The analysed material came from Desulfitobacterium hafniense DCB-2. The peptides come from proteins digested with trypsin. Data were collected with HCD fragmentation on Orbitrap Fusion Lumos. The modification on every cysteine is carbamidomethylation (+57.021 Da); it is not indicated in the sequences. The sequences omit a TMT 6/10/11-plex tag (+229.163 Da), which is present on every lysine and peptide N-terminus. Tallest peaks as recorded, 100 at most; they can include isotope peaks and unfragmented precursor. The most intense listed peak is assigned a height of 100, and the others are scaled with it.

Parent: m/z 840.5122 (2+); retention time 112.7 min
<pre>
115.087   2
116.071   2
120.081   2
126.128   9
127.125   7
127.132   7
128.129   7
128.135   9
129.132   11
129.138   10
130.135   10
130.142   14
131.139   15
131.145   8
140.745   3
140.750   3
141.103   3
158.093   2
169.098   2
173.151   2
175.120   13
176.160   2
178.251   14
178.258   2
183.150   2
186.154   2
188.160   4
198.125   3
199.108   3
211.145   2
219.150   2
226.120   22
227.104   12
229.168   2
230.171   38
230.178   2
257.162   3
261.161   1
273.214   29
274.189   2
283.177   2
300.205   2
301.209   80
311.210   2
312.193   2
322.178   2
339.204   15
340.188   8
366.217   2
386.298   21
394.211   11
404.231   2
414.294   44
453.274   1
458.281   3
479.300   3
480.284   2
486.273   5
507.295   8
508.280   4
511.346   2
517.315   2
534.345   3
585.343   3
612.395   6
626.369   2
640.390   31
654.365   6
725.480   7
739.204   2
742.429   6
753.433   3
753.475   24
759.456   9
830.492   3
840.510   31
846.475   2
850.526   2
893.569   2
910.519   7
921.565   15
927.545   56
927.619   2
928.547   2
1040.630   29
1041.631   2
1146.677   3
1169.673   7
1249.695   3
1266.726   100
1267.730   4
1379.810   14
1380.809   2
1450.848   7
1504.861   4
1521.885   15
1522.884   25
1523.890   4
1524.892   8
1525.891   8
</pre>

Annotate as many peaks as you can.
ion	m/z
y1 +R	175.120
y2 +V	274.189
y4 +IF	534.345
y6 +PQ	759.456
y7 +A	830.492
y8 +P	927.545
y9 +I	1040.630
y10 +E	1169.673
y10 2+	585.343
y11 +P	1266.726
y12 +L	1379.810
b1 +A	301.209
b2 +L	414.294
b3 +P	511.346
b4 +E	640.390
b5 +I	753.475
b6 +P	850.526
b7 +A	921.565
b9 +PQ	1146.677
y1-NH3	158.093
y2-NH3	257.162
y3-NH3	404.231
y4-NH3	517.315
y6-NH3	742.429
y8-NH3	910.519
y11-NH3	1249.695
a1	273.214
a2	386.298
a4	612.395
a5	725.480
a7	893.569
precursor 2+	840.510
int PA-CO	141.103
int PA	169.098
int LP-CO	183.150
int PQ-CO	198.125
int PE-CO	199.108
int LP	211.145
int PQ	226.120
int PE	227.104
int IF	261.161
int LPE-H2O	322.178
int PQI	339.204
int LPE	340.188
int PAPQ	394.211
int LPEI	453.274
int PQIF	486.273
int PAPQI	507.295
int PEIPA	508.280
int PAPQIF	654.365
imm. F	120.081
whole tag	230.171
reporter ion	126.128
reporter ion	127.125
reporter ion	127.132
reporter ion	128.129
reporter ion	128.135
reporter ion	129.132
reporter ion	129.138
reporter ion	130.135
reporter ion	130.142
reporter ion	131.139
reporter ion	131.145
y8 iso1	928.547
y9 iso1	1041.631
y11 iso1	1267.730
y12 iso1	1380.809

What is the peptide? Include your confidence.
{"ALPEIPAPQIFVR": 0.99}